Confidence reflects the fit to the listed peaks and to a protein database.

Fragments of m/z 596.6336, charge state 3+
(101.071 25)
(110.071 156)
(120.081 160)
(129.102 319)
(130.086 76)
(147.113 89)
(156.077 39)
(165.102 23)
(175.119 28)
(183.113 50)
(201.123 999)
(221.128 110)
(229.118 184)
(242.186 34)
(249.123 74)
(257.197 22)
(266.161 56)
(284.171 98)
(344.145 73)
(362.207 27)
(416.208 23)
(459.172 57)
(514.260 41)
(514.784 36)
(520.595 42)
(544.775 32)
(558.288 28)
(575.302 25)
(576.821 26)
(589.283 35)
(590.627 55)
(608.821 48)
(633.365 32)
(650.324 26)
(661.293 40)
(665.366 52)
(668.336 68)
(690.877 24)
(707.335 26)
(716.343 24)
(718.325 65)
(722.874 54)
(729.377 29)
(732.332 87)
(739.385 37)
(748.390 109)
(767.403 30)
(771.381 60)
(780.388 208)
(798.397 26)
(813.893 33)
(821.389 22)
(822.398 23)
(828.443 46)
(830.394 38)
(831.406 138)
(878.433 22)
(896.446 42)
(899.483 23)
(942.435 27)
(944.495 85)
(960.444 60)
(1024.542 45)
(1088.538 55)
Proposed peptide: DLDDLKKEVAM[+15.9949]TEHK
Confidence in the match: 99%
Chemical formula: C75H126N20O28S
Bonds covered: 13 of 14
From protein: Sodium/potassium-transporting ATPase subunit alpha-3 (ATP1A3, P13637)
Taxon: Homo sapiens
What each peak is: 110.071 (immonium H) | 129.102 (y1-18) | 130.086 (y1-17) | 147.113 (y1) | 201.123 (a2) | 229.118 (b2) | 242.186 (internal LK) | 249.123 (y4-17(2+)) | 257.197 (internal KK) | 266.161 (y2-18) | 284.171 (y2) | 344.145 (b3) | 416.208 (y7(2+)) | 459.172 (b4) | 514.260 (y4) | 520.595 (y13(3+)) | 544.775 (y9(2+)) | 558.288 (y14(3+)) | 575.302 (p-64(3+)) | 576.821 (y10-64(2+)) | 590.627 (p-18(3+)) | 608.821 (y10(2+)) | 633.365 (y11-64(2+)) | 661.293 (y5) | 665.366 (y11(2+)) | 668.336 (y6-64) | 690.877 (y12-64(2+)) | 722.874 (y12(2+)) | 732.332 (y6) | 748.390 (y13-64(2+)) | 767.403 (y7-64) | 771.381 (y13-18(2+)) | 780.388 (y13(2+)) | 821.389 (b14(2+)) | 828.443 (b7) | 831.406 (y7) | 896.446 (y8-64) | 942.435 (y8-18) | 960.444 (y8) | 1024.542 (y9-64) | 1088.538 (y9)
Probably co-isolated: TFLLEYHNR (2+, m/z 596.81): 175.119 (y1) | 362.207 (b3) | 589.283 (y4) | 718.325 (y5) | 944.495 (y7)

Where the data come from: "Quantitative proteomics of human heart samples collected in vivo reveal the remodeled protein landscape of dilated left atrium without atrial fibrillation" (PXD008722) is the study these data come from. The sample under study is from Homo sapiens. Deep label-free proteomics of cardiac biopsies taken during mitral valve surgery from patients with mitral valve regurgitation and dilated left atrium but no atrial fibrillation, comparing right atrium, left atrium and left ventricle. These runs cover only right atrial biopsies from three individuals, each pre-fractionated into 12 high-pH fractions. Conditions of this sample: material: right atrium biopsy; clinical group: mitral valve regurgitation; fraction: 12. Enzyme: trypsin. Measured on Q Exactive (HCD).